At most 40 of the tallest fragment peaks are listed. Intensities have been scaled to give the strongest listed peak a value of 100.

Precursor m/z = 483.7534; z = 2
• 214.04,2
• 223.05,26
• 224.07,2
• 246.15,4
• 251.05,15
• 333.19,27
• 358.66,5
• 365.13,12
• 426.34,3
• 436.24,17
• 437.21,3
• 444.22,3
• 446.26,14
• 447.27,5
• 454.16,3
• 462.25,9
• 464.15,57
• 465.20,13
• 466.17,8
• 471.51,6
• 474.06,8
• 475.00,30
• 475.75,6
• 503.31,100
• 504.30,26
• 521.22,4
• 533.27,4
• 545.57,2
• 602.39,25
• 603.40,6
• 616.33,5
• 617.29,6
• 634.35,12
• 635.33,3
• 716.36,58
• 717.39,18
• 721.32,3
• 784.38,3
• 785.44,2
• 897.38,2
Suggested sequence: SYNVGLSAR
Probability: 99%
Modifications: none | Elemental formula: C41H67N13O14 | Calculated mass: 965.4930 Da | Precursor error: -0.8 ppm | Bond coverage: 6 of 8
Annotated peaks:
mz,ion
223.05,a2
246.15,y2
251.05,b2
333.19,y3
358.66,y7^2
365.13,b3
436.24,a4
446.26,y4
464.15,b4
465.20,b4 M+1
475.00,parent-H2O^2
503.31,y5
504.30,y5 M+1
521.22,b5
602.39,y6
603.40,y6 M+1
616.33,b6-H2O
617.29,b6-NH3
634.35,b6
635.33,b6 M+1
716.36,y7
717.39,y7 M+1
721.32,b7

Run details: Organism(s): Clostridioides difficile 050-P50-2011. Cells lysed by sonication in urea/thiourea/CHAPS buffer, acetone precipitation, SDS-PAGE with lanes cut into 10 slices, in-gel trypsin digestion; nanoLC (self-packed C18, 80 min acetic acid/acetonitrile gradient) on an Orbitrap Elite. Recorded for this sample: material: cells (cytoplasmic proteome); genotype: wild type; treatment: low iron; dose: 0.2 µM iron; time: exponential growth phase; medium: Clostridium difficile minimal medium (CDMM). Digestion protease: trypsin. Spectra were acquired by CID fragmentation; the instrument was LTQ Orbitrap Elite. Fragments were measured at unit resolution, so match them within 0.5 m/z.